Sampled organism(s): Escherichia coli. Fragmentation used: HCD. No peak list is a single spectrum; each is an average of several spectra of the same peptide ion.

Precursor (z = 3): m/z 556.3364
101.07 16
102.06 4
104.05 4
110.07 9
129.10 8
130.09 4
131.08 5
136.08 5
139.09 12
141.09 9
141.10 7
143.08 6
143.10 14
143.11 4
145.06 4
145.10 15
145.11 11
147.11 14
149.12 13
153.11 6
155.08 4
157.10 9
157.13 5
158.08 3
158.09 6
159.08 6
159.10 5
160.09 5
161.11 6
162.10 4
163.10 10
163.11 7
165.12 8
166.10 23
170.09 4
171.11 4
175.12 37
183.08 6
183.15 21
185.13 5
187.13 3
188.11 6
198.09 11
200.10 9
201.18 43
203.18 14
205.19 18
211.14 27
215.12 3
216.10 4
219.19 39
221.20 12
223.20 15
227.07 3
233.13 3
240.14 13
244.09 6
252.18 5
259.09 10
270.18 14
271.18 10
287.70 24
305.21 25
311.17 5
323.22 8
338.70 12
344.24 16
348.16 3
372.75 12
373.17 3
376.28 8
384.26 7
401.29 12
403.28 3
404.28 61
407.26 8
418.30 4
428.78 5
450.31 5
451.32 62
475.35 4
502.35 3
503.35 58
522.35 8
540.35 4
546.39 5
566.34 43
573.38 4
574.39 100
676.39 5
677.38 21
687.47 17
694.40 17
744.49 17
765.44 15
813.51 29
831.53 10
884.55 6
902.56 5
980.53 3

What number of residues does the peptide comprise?
The peptide is 11 residues long.

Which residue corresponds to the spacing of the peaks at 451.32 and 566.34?
Between the peaks lies a gap of 115.02, matching aspartate (D), for which the residue mass is 115.03.

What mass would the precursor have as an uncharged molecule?
In daltons, 1665.987, from (m/z − 1.00728) × 3.

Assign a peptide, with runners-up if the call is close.
(+304.21)-VVALGSAAQDK(+304.21)
Match probability: 99%

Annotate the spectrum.
101.07  imm Q
198.09  internal GSA-H2O
216.10  internal GSA
305.21  cleaved tag
338.70  y_3-H2O++
376.28  a_1
404.28  b_1
451.32  y_1
475.35  a_2
503.35  b_2
546.39  a_3
566.34  y_2
574.39  b_3
676.39  y_3-H2O
677.38  y_3-NH3
687.47  b_4
694.40  y_3
744.49  b_5
765.44  y_4
813.51  b_6-H2O
831.53  b_6
884.55  b_7-H2O
902.56  b_7
980.53  y_7

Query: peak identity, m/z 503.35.
Assignment for m/z 503.35: b_2, i.e. the first 2 residues (VV), charge 1+.

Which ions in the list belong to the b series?
b1, b2, b3, b4, b5, b6 and b7.

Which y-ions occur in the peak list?
y1, y2, y3, y4 and y7.